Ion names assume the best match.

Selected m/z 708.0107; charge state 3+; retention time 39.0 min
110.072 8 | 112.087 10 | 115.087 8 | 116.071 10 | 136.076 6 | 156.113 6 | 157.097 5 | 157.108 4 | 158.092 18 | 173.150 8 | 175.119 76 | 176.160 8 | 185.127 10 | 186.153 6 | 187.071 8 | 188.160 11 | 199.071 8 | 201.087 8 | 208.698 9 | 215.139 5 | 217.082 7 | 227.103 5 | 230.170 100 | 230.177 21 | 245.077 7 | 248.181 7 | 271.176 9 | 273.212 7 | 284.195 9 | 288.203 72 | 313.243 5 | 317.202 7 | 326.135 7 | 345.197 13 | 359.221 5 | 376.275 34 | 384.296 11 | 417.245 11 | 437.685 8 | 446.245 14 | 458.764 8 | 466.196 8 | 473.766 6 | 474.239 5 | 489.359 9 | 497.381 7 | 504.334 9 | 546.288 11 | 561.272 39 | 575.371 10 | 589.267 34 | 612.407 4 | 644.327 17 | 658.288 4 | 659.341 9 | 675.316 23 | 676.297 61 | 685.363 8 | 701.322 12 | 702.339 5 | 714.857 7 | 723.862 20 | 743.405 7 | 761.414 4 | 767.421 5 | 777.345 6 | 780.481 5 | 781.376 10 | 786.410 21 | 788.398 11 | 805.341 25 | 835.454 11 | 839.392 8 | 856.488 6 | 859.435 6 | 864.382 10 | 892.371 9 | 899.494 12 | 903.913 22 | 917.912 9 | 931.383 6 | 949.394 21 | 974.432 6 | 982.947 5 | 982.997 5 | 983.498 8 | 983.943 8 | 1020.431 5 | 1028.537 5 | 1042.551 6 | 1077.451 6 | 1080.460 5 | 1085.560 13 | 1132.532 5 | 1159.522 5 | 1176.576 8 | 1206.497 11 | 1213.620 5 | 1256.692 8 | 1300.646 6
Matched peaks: {"175.119": "y1", "288.203": "y2", "417.245": "y3", "546.288": "y4", "458.764": "y7^2", "659.341": "y12^2", "723.862": "y13^2", "781.376": "y14^2", "317.202": "b1", "446.245": "b2", "561.272": "b3", "676.297": "b4", "805.341": "b5", "892.371": "b6", "949.394": "b7", "1020.431": "b8", "1077.451": "b9", "1206.497": "b10", "917.912": "b15^2", "157.108": "y1-H2O", "158.092": "y1-NH3", "271.176": "y2-NH3", "685.363": "y5-NH3", "786.410": "y6-NH3", "899.494": "y7-NH3", "1028.537": "y8-NH3", "1085.560": "y9-NH3", "1213.620": "y11-NH3", "1300.646": "y12-NH3", "714.857": "y13-H2O^2", "658.288": "b4-H2O", "931.383": "b7-H2O", "777.345": "a5", "864.382": "a6", "187.071": "internal-GE", "199.071": "internal-ES-H2O", "215.139": "internal-LT", "217.082": "internal-ES", "245.077": "internal-ED", "112.087": "immonium R-NH3", "230.170": "tag ion"}
Peptide candidates:
1) [+229.1629]-SEDDESGAGELTREELR (confident)
Modifications: a TMT 6/10/11-plex tag on the N-terminus
Molecular formula: C82[13C]4H141N24[15N]O37
Theoretical neutral mass: 2121.0025 Da
Mass error: +3.7 ppm
Share of listed intensity explained: 57%
Bonds covered: 14 of 16
Protein: DNA replication licensing factor MCM7 (MCM7, P33993)
Location: 309-325
Organism: Homo sapiens
Observed mass: 2121.010 Da

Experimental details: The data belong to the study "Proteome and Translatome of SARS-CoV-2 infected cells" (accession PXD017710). The analysed material came from Homo sapiens. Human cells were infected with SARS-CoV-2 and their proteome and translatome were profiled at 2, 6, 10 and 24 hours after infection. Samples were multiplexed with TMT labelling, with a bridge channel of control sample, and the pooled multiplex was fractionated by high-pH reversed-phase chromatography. Experimental condition: run type: fraction series; material: cells; fraction: 1. Proteins were cut into peptides with trypsin. The measurements used Q Exactive HF as the mass spectrometer and HCD for fragmentation.